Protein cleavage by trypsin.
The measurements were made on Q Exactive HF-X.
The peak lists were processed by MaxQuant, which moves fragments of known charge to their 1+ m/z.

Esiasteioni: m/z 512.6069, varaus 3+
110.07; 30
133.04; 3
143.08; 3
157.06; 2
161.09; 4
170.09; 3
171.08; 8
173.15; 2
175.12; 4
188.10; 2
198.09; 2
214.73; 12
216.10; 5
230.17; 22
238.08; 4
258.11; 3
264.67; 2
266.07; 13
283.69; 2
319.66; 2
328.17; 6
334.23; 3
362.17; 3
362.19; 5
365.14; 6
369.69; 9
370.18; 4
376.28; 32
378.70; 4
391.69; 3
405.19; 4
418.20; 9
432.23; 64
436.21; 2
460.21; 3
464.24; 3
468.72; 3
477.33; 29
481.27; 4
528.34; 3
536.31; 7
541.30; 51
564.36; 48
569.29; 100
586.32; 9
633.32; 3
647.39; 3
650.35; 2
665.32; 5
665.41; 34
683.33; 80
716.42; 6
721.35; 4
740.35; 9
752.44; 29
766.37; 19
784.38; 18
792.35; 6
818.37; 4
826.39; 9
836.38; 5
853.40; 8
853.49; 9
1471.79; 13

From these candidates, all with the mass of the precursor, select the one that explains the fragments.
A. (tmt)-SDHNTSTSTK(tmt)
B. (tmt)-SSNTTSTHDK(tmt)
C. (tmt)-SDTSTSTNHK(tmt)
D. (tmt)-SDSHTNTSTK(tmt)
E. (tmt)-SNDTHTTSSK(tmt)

A, peptide (tmt)-SDHNTSTSTK(tmt).

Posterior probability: 0.99
Peak annotations: 376.28: y1 +K(tmt) | 477.33: y2 +T | 564.36: y3 +S | 665.41: y4 +T | 752.44: y5 +S | 853.49: y6 +T | 432.23: b2 +(tmt)-SD | 569.29: b3 +H | 683.33: b4 +N | 784.38: b5 +T | 436.21: b6²⁺ +S | 647.39: y4-H2O | 665.32: b4-H2O | 766.37: b5-H2O | 853.40: b6-H2O | 541.30: a3 | 188.10: int(NT-CO) | 198.09: int(NT-H2O) | 216.10: int(NT) | 110.07: H immonium | 230.17: tag ion